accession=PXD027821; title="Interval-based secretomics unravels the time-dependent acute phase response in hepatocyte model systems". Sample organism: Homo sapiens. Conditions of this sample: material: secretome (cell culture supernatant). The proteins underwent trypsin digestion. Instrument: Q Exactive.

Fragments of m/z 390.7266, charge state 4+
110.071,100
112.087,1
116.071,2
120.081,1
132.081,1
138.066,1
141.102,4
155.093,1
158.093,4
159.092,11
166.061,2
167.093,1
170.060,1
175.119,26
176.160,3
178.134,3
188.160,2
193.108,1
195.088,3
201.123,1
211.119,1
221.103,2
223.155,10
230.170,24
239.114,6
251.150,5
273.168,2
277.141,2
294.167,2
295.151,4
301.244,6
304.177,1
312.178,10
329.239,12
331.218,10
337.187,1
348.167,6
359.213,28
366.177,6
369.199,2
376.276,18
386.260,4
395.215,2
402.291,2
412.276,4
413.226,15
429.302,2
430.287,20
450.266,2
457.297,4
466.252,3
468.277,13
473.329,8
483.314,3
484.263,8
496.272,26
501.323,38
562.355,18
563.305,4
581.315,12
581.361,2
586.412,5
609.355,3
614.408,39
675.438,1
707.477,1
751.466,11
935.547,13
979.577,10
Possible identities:
1. (tmt)-VTAIHIDPATHR (confidence 99%)
Formula: C66[13C]4H115N20[15N]O19
Precursor error: -0.6 ppm
Share of listed intensity explained: 67%
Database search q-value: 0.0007
Protein match: Fatty acid synthase (FASN, P49327)
Protein's organism: Homo sapiens
Order taken from the database: I6-D7
Peaks accounted for: 175.119 [y1]; 312.178 [y2]; 413.226 [y3]; 484.263 [y4]; 581.315 [y5]; 329.239 [b1]; 430.287 [b2]; 501.323 [b3]; 614.408 [b4]; 751.466 [b5]; 979.577 [b7]; 158.093 [y1-NH3]; 294.167 [y2-H2O]; 295.151 [y2-NH3]; 395.215 [y3-H2O]; 466.252 [y4-H2O]; 563.305 [y5-H2O]; 412.276 [b2-H2O]; 483.314 [b3-H2O]; 301.244 [a1]; 402.291 [a2]; 473.329 [a3]; 586.412 [a4]; 211.119 [int. TH-CO]; 221.103 [int. TH-H2O]; 223.155 [int. IH-CO]; 239.114 [int. TH]; 251.150 [int. IH]; 366.177 [int. HID]; 110.071 [immonium H]; 112.087 [immonium R-NH3]; 230.170 [intact tag]